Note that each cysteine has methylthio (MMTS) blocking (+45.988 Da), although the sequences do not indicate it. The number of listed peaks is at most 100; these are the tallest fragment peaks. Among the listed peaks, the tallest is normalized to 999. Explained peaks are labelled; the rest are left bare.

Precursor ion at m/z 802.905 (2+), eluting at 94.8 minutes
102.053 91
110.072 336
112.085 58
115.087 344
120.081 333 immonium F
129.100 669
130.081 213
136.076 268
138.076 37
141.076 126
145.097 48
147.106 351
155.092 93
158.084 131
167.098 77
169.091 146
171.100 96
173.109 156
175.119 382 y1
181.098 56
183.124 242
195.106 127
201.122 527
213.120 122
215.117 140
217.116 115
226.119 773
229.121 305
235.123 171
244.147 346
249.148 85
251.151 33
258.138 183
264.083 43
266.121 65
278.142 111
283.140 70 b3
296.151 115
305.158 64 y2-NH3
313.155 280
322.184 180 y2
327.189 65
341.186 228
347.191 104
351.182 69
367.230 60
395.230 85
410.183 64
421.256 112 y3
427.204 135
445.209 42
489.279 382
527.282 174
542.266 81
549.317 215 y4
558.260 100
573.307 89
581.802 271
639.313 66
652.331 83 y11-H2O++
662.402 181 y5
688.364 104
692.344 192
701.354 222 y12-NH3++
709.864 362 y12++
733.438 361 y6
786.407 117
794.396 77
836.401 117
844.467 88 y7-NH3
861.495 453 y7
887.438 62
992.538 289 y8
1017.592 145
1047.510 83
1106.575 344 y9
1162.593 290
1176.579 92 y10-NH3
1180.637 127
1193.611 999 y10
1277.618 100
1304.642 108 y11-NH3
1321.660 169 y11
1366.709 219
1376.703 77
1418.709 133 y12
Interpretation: ANPQSNMQALQVFR at M+1 [probable]
Modifications: none; Elemental formula: C68H110N22O21S; Calculated mass: 1602.7937 Da; Cleavages seen: 12 of 13; Observed mass: 1603.795 Da (M+1 peak)

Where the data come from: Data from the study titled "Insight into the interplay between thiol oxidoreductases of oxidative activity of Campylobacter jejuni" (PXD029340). This one is from Campylobacter jejuni subsp. jejuni 81116. Recorded for this sample: strain: 81116; genome: CP000814; material: cells; extract: periplasmic proteins (osmotic shock, TCA precipitation); medium: BHI with 5% fetal bovine serum; time: 16-18 h; setting: microaerobic, 37 °C. The enzyme used for digestion was trypsin. Spectrometer: Q Exactive.